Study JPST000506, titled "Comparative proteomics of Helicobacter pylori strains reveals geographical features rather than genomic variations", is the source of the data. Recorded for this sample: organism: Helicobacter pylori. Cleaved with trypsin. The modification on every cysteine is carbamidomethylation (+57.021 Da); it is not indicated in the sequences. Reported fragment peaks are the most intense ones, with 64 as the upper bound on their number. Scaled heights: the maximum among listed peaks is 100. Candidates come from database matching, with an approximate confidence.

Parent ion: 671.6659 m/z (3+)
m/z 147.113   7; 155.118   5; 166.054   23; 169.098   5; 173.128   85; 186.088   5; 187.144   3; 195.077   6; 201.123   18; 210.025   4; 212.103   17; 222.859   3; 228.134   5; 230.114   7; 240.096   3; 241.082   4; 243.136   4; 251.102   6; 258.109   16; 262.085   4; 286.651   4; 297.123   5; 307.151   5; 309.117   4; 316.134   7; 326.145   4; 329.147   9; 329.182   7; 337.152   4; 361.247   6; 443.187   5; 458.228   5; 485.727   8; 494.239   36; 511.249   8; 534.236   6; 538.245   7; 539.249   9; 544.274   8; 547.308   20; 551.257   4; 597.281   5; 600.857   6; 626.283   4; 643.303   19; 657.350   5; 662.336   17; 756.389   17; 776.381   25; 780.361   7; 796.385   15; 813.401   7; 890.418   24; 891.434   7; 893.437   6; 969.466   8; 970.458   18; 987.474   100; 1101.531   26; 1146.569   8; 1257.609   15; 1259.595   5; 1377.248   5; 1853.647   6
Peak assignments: y1 +K (147.113), y3 +TI (361.247), y5 +GE (547.308), y6 +D (662.336), y7 +N (776.381), y8 +N (890.418), y9 +P (987.474), y9²⁺ (494.239), y10 +N (1101.531), y10²⁺ (551.257), y12 +GV (1257.609), b2 +SI (201.123), b3 +Q (329.182), b4 +E (458.228), b6 +AN (643.303), b7 +I (756.389), b8 +G (813.401), y9-H2O (969.466), y9-NH3 (970.458), y9-NH3²⁺ (485.727), b5-H2O (511.249), b6-NH3 (626.283), b8-NH3 (796.385), a2 (173.128), internal AN (186.088), internal NP (212.103), internal NI (228.134), internal QE-CO (230.114), internal QE-H2O (240.096), internal QE (258.109), internal NPN (326.145), internal QEA (329.147), internal QEAN (443.187)
Match: SIQEANIGVNPNNDGETIK
Match confidence: 99%
Modifications: none
Theoretical neutral mass: 2011.9811 Da
Precursor mass error: -2.6 ppm
Explained intensity: 75%
Bond coverage: 14 of 18
From protein: Ribosome-recycling factor (frr, P56398)
Residues: 81-99